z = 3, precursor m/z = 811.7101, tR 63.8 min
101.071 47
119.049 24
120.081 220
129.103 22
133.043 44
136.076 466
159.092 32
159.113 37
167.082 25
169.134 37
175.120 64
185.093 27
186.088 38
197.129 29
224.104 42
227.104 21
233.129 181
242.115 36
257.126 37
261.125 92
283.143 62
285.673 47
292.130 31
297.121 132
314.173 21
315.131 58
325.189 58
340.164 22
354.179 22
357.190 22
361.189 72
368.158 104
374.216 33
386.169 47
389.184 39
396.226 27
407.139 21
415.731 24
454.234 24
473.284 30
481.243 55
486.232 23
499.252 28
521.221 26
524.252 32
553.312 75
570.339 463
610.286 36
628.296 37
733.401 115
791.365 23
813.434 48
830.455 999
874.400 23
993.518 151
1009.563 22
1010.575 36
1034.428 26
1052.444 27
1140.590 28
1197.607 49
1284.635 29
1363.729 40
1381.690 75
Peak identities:
mz,ion
175.120,y1 +R
374.216,y3 +QA
473.284,y4 +V
570.339,y5 +P
285.673,y5^2
733.401,y6 +Y
830.455,y7 +P
415.731,y7^2
993.518,y8 +Y
1140.590,y9 +F
1197.607,y10 +G
1284.635,y11 +S
1381.690,y12 +P
315.131,b3 +EGQ
386.169,b4 +A
499.252,b5 +L
628.296,b6 +E
791.365,b7 +Y
1052.444,b9 +TC[+57.0215]
357.190,y3-NH3
553.312,y5-NH3
813.434,y7-NH3
297.121,b3-H2O
368.158,b4-H2O
481.243,b5-H2O
610.286,b6-H2O
874.400,b8-H2O
1034.428,b9-H2O
167.082,PS-H2O internal
169.134,PV-CO internal
185.093,PS internal
186.088,GQ internal
197.129,PV internal
224.104,PSG-H2O internal
233.129,YP-CO internal
242.115,PSG internal
257.126,GQA internal
261.125,YP internal
292.130,SGF internal
314.173,ALE internal
325.189,PVQ internal
389.184,PSGF internal
396.226,PVQA internal
101.071,Q immonium
120.081,F immonium
133.043,C(cam) immonium
136.076,Y immonium
First choice: EGQALEYTC[+57.0215]PSGFYPYPVQAR (99%)
Modifications: carbamidomethylation on C9
Matched intensity: 89%
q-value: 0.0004
Protein: Complement factor B (CFB, A0A6J2DV32)
Measured neutral mass: 2432.108 Da

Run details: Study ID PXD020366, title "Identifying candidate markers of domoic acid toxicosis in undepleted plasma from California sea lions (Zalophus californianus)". The sample was obtained from Zalophus californianus. Recorded for this sample: material: plasma, undepleted. Proteolysis: trypsin. The peptides were measured on Orbitrap Fusion Lumos.